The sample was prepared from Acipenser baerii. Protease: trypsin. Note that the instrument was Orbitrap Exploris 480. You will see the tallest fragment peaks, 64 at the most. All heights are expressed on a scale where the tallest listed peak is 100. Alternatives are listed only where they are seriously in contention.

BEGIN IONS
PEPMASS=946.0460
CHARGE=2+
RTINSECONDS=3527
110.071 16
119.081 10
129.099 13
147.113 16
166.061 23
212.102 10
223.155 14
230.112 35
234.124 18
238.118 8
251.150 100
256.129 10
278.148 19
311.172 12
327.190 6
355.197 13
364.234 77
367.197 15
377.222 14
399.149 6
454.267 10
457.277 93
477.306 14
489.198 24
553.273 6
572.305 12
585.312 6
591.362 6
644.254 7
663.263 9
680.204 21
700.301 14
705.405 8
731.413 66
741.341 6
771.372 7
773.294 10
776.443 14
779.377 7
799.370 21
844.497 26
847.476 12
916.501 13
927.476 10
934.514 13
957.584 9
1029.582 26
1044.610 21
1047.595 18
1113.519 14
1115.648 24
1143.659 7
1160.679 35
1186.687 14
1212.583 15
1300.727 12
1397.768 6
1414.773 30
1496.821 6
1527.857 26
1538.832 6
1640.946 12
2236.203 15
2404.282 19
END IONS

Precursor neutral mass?
1890.077 Da = 2 × (m/z − 1.00728).

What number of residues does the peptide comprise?
18 residues.

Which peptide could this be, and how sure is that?
IHIINNAASILPSAVVMK
Chance of being right: 0.99

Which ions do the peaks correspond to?
y1 147.113 | y3 377.222 | y7 731.413 | y8 844.497 | y9 957.584 | y10 1044.610 | y11 1115.648 | y12 1186.687 | y13 1300.727 | y14 1414.773 | y15 1527.857 | y16 1640.946 | b2 251.150 | b3 364.234 | b5 591.362 | b6 705.405 | b7 776.443 | b8 847.476 | b9 934.514 | b10 1047.595 | b11 1160.679 | b9-H2O 916.501 | b10-H2O 1029.582 | b11-NH3 1143.659 | a2 223.155 | internal-AAS-H2O 212.102 | internal-AAS 230.112 | internal-PSA-H2O 238.118 | internal-PSA 256.129 | internal-PSAV 355.197 | internal-PSAVV 454.267 | imm. H 110.071